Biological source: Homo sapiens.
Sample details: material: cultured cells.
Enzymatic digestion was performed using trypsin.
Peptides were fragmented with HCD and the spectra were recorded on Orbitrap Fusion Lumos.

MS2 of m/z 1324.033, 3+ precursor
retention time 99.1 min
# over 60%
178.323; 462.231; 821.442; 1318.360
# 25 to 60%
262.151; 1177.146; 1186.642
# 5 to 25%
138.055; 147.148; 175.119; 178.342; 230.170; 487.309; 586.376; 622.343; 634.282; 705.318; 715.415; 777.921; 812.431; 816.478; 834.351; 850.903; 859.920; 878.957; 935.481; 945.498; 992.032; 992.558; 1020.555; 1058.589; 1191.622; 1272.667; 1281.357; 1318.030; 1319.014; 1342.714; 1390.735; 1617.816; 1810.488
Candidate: EK[+229.1629]VETELQGVC[+57.0215]DTVLGLLDSHLIK[+229.1629]EAGDAESR
Match confidence: almost certain
Runners-up: none
Mods: a TMT 6/10/11-plex tag on K2, carbamidomethylation on C11 and a TMT 6/10/11-plex tag on K24
Formula: C164[13C]8H287N43[15N]2O59S
Bonds covered: 23 of 31
Protein match: 14-3-3 protein sigma (SFN, P31947)
Organism: Homo sapiens
Neutral mass: 3969.077 Da
Stretches of unproven order: E1-K2, V10-D12, V14-L15, H21-I23, G27-D28, A29-E30
Fragment ions: [(1318.36, "precursor-NH3+++"), (821.44, "y13++"), (462.23, "y4"), (1177.15, "y20++"), (262.15, "y2"), (1186.64, "b8"), (945.50, "b6"), (1318.03, "precursor-H2O+++"), (230.17, "cleaved tag"), (705.32, "y7"), (715.42, "b4"), (834.35, "y8"), (1191.62, "y9"), (1058.59, "b7"), (487.31, "b2"), (777.92, "y12++"), (622.34, "b9++"), (1617.82, "b12"), (1020.56, "y17++"), (175.12, "y1"), (634.28, "y6"), (878.96, "y14++"), (816.48, "b5"), (935.48, "y15++"), (859.92, "b13++"), (812.43, "y13-H2O++"), (586.38, "b3"), (992.03, "y16++")]